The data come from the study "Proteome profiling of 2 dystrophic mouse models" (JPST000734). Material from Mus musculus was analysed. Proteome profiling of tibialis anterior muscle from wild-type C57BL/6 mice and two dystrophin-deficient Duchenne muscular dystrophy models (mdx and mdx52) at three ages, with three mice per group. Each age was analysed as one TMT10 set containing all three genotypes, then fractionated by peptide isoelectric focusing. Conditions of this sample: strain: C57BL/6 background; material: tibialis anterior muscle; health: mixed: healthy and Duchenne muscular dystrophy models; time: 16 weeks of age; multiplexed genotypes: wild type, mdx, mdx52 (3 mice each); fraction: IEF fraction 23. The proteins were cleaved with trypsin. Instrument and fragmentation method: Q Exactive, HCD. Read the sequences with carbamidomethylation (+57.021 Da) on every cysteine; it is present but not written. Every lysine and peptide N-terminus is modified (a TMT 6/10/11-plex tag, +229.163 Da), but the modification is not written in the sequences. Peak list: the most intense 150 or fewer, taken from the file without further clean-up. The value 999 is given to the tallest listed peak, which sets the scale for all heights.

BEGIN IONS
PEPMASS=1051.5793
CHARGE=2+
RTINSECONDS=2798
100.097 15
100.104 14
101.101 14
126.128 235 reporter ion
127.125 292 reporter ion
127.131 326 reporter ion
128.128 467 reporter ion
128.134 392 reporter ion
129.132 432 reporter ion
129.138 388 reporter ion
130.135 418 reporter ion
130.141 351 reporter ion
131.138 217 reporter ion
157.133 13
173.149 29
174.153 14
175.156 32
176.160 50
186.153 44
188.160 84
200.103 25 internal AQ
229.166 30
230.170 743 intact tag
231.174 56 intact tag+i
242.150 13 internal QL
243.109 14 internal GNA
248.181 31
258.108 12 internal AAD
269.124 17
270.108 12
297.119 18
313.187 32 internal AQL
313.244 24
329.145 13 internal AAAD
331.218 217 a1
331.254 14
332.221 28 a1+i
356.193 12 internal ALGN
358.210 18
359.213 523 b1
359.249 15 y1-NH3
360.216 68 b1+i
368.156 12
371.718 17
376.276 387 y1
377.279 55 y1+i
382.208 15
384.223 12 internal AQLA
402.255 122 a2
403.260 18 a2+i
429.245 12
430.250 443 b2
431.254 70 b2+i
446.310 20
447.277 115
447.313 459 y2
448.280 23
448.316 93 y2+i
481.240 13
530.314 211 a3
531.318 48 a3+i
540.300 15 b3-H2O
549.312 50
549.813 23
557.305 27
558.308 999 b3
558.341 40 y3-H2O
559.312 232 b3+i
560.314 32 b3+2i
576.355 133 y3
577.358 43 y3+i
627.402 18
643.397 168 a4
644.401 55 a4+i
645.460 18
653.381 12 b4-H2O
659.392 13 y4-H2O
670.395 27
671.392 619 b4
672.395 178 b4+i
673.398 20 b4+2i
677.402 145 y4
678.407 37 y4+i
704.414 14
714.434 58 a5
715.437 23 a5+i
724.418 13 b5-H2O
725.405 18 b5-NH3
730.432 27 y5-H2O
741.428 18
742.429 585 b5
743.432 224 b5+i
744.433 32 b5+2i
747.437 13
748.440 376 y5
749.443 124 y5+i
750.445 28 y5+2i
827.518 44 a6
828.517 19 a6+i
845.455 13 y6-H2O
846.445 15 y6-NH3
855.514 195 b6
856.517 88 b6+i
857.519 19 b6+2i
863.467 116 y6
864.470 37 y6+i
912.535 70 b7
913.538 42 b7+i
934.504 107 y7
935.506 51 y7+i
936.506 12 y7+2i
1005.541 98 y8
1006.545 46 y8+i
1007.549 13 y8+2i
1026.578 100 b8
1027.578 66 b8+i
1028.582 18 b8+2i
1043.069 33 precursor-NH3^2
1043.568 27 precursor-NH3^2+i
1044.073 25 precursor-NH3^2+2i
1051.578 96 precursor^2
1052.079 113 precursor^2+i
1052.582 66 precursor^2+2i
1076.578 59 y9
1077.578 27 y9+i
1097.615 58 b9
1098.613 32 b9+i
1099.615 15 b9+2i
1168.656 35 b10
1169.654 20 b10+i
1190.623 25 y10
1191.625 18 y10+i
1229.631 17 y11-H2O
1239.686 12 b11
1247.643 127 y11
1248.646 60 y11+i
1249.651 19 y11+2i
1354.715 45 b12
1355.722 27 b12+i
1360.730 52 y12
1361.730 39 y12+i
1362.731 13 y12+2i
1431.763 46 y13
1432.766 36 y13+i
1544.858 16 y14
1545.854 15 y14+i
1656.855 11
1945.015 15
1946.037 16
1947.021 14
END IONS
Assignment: EAQLALGNAAADATEAK, 0.99
Chemical formula: C84[13C]8H154N22[15N]2O31; Calculated monoisotopic mass: 2101.1421 Da; Matched intensity: 93%; Organism: Mus musculus; Measured neutral mass: 2101.144 Da